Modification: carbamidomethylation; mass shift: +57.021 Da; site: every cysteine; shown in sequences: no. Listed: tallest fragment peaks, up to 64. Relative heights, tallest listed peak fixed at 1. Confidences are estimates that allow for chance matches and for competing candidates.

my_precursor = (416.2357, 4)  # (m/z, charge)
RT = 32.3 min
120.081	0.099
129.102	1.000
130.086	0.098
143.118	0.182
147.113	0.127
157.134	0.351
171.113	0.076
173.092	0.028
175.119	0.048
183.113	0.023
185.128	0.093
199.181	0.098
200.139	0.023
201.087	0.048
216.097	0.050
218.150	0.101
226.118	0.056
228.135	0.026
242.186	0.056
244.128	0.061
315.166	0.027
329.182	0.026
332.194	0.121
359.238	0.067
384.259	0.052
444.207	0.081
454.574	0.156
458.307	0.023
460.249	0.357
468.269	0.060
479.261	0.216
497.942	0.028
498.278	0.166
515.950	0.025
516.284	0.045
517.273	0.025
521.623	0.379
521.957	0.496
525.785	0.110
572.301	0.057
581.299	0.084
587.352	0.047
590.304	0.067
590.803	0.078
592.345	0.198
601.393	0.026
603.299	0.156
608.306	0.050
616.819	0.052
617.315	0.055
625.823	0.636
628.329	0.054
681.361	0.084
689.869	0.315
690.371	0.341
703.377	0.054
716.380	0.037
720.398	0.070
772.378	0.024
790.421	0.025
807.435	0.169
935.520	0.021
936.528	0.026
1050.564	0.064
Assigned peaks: 147.113: y1, 218.150: y2, 332.194: y3, 479.261: y4, 592.345: y5, 720.398: y6, 807.435: y7, 468.269: y8(2+), 1050.564: y9, 525.785: y9(2+), 590.304: y10(2+), 625.823: y11(2+), 689.869: y12(2+), 460.249: y12(3+), 497.942: y13(3+), 521.623: y14(3+), 171.113: b2, 129.102: y1-H2O, 130.086: y1-NH3, 200.139: y2-H2O, 315.166: y3-NH3, 703.377: y6-NH3, 517.273: y9-NH3(2+), 581.299: y10-H2O(2+), 616.819: y11-H2O(2+), 617.315: y11-NH3(2+), 681.361: y12-NH3(2+), 143.118: a2, 157.134: AL-CO internal, 173.092: AE-CO internal, 185.128: AL internal, 201.087: AE internal, 216.097: SQ internal, 242.186: LK internal, 244.128: DK internal, 329.182: KAE internal, 384.259: ALKA internal, 444.207: KAED internal, 120.081: imm F, 521.957: y14(3+)+i, 590.803: y10(2+)+i, 690.371: y12(2+)+i
Likeliest peptide: VALKAEDKSQLFNAK (confidence 0.99)
Mods: none
Formula: C74H124N20O23
Error: -0.7 ppm
Explained intensity: 84%
Taxon: Homo sapiens
Precursor neutral mass: 1660.914 Da
Residues whose order the peaks leave open: none

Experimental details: Sample source (organism): Homo sapiens. The protease used was trypsin. Note that fragmentation was by HCD.